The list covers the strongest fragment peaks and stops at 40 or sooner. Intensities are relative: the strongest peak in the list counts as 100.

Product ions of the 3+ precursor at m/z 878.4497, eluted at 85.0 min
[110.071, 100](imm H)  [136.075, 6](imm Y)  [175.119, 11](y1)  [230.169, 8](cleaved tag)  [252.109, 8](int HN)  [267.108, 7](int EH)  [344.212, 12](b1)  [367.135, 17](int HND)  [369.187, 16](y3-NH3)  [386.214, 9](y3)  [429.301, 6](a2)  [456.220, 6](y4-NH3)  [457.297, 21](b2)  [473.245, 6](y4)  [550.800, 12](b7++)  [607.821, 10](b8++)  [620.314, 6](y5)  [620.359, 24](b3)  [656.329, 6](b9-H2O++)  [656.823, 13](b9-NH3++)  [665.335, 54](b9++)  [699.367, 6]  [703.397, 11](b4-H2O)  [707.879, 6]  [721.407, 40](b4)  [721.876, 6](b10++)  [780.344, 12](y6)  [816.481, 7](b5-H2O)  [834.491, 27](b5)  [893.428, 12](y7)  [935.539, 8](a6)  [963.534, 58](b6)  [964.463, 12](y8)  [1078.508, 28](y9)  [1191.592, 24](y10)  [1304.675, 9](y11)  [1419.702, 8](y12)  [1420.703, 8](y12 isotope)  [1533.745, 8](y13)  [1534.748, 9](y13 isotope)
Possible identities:
1. (tmt)-NLYTLEHNDIINALC(cam)FSPNR - high, 99%
Elemental formula: C113[13C]4H182N31[15N]O35S
Calculated mass: 2632.3271 Da
Explained intensity: 98%
Cleavages seen: 18 of 19
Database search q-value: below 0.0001
From protein: Small ribosomal subunit protein RACK1 (Rack1, O18640)
Organism: Drosophila melanogaster
Observed mass: 2632.327 Da
Order taken from the database: P18-N19

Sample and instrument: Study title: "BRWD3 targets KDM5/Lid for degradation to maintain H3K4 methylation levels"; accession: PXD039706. In terms of species, the sample is from Drosophila melanogaster. The sample: material: embryos; time: 18-24 h after egg laying; extract: anti-HA immunoprecipitation; mixed conditions: BRWD3-HA IP and Oregon-R control IP, 3 replicates each. Cleaved with trypsin. The measurements used Orbitrap Fusion as the mass spectrometer and HCD for fragmentation.